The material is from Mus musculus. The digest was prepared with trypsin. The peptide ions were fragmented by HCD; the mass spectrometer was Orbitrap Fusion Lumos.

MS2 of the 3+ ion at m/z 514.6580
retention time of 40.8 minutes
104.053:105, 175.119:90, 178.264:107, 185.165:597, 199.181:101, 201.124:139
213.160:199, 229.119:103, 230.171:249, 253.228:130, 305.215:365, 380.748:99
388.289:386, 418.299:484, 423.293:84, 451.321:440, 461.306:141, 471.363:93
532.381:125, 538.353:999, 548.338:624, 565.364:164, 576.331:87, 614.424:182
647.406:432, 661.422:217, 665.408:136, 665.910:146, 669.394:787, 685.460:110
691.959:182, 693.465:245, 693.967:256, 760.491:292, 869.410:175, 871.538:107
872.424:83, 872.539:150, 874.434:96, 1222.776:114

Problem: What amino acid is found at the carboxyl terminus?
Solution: K, lysine.

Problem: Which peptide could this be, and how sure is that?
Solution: IVK[TMTpro]DLMSK[TMTpro]
Probability: 0.99

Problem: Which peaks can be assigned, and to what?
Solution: 104.05 (imm M); 185.17 (a2); 213.16 (b2); 305.22 (intact tag); 380.75 (b4(2+)); 451.32 (y1); 538.35 (y2); 647.41 (internal VK[TMTpro]D); 661.42 (internal K[TMTpro]DL); 665.41 (y6(2+)); 665.91 (y6(2+)+i); 669.39 (y3); 760.49 (b4)

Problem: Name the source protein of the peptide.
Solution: Phosphoglycerate kinase 1 (Pgk1, P09411), residues 265 to 272; number of other genes with the same peptide: 1.